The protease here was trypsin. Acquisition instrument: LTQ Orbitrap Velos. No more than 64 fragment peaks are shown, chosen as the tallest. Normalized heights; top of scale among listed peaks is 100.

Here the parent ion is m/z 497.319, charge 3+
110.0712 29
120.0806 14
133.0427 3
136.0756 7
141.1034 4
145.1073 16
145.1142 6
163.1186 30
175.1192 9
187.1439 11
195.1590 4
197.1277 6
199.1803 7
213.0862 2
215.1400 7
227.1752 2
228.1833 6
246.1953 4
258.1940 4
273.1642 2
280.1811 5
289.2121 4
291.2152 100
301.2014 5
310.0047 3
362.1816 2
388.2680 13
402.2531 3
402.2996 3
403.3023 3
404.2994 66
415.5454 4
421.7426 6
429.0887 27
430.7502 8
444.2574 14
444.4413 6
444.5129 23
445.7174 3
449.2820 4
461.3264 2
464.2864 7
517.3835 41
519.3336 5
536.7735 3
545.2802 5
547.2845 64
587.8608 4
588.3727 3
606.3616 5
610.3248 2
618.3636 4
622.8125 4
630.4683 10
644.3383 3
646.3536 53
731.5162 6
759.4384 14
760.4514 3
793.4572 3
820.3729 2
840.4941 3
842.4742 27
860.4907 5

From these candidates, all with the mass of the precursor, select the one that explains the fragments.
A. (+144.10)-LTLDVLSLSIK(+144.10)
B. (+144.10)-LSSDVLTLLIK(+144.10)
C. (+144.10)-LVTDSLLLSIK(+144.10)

Answer: B, (+144.10)-LSSDVLTLLIK(+144.10).

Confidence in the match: 99%
Ion assignments: 291.2152 y1, 404.2994 y2, 517.3835 y3, 630.4683 y4, 731.5162 y5, 258.1940 b1, 547.2845 b4, 646.3536 b5, 759.4384 b6, 860.4907 b7, 842.4742 b7-H2O, 618.3636 a5, 187.1439 int LT-CO, 197.1277 int LT-H2O, 199.1803 int LL-CO, 215.1400 int LT, 227.1752 int LL